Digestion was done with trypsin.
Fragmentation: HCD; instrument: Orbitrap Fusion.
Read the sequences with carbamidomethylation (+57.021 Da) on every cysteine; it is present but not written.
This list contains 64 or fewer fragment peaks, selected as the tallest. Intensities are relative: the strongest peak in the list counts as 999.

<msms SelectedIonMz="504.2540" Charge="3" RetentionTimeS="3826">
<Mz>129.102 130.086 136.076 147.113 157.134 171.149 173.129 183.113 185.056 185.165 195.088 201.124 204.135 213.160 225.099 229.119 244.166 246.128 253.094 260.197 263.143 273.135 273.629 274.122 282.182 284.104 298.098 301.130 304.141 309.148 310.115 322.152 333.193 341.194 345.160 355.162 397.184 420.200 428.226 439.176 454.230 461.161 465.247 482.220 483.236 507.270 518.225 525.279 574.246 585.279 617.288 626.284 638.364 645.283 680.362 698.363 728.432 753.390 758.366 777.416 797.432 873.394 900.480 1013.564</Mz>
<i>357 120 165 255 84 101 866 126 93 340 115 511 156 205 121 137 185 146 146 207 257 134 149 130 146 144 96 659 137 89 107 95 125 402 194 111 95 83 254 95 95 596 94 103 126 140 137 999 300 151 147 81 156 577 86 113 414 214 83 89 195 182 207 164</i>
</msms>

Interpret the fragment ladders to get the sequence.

The neutral mass is 1509.740 Da for the 3+ precursor at m/z 504.2540.

Series: y; read from: C-terminus; start: water plus a proton (19.018):
y1 147.113: +128.095 = K
y2 204.135: +57.022 = G
y3 341.194: +137.059 = H
y4 428.226: +87.032 = S
y5 525.279: +97.053 = P
y6 638.364: +113.085 = L/I
y7 753.390: +115.026 = D
Whole peptide (MH+) minus the last y ion: 757.36 = a stretch that the mass alone does not identify

b ions in order from the N-terminus, measured from a proton (1.007):
b2 301.130: +300.123 = perhaps H + Y, or N + W (order unknown)
b3 461.161: +160.031 = C(+57.02)
b4 574.246: +113.085 = L/I
b5 645.283: +71.037 = A
b6 758.366: +113.083 = L/I
b7 873.394: +115.028 = D

The steps fix [300.123]CLALDLPSHGK, where a mass stands for residues that they leave open. Leu and Ile weigh the same, so both are written L.

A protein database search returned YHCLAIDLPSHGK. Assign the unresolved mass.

YH weighs 300.122, for the gap of 300.123.
Whole peptide: calculated 1509.740 Da, measured 1509.740.

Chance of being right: 0.99
Peak identities: 525.28: y5 | 301.13: b2 | 461.16: b3 | 645.28: b5 | 201.12: int. ID-CO | 341.19: y3 | 129.10: y1-H2O | 574.25: b4 | 263.14: y5++ | 147.11: y1 | 428.23: y4 | 753.39: y7 | 345.16: int. CLA | 873.39: b7 | 136.08: Imm-Y | 638.36: y6 | 204.14: y2 | 617.29: a5 | 246.13: int. CL-CO | 507.27: y5-H2O | 304.14: int. PSH-H2O | 229.12: int. ID | 273.14: a2 | 274.12: int. CL | 225.10: int. SH | 130.09: y1-NH3 | 195.09: int. HG | 482.22: int. HCLA | 298.10: int. HC | 322.15: int. PSH | 758.37: b6